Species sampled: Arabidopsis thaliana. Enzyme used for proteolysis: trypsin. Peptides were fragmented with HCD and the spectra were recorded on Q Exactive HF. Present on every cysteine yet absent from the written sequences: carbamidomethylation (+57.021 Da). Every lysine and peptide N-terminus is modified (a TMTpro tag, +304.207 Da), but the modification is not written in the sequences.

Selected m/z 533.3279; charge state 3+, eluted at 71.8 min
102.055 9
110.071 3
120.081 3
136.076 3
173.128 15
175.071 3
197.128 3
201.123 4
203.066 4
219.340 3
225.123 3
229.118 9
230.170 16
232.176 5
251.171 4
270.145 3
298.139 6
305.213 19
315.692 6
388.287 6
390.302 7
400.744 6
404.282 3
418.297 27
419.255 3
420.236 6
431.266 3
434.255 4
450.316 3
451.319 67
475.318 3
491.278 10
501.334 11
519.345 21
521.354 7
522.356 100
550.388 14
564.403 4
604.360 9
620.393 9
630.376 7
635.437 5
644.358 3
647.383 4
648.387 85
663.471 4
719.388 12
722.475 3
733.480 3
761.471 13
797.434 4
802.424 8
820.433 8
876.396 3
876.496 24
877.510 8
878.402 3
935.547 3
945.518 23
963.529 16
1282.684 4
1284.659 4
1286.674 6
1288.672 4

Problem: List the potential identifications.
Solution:
1. LTELDSIAK | 0.99

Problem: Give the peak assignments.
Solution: 522.356 [y2], 648.387 [b3], 451.319 [y1], 418.297 [b1], 876.496 [b5], 945.518 [b6-18], 519.345 [b2], 305.213 [cleaved tag], 963.529 [b6], 173.128 [int SI-28], 761.471 [b4], 501.334 [b2-18], 620.393 [a3], 229.118 [int LD], 102.055 [imm. E], 630.376 [b3-18], 390.302 [a1], 635.437 [y3], 201.123 [int SI], 203.066 [int DS], 722.475 [y4], 175.071 [int DS-28], 419.255 [y5^2], 733.480 [a4]

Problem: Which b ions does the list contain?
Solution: b1, b2, b3, b4, b5 and b6.

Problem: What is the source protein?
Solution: Protein PLASTID MOVEMENT IMPAIRED 1 (PMI1, Q9C8E6), residues 434 to 442 (shared; other genes: 2).

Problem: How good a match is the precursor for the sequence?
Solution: The error is +2.2 ppm relative to the theoretical m/z of 533.3267.

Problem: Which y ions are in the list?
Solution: y1, y2, y3, y4 and y5.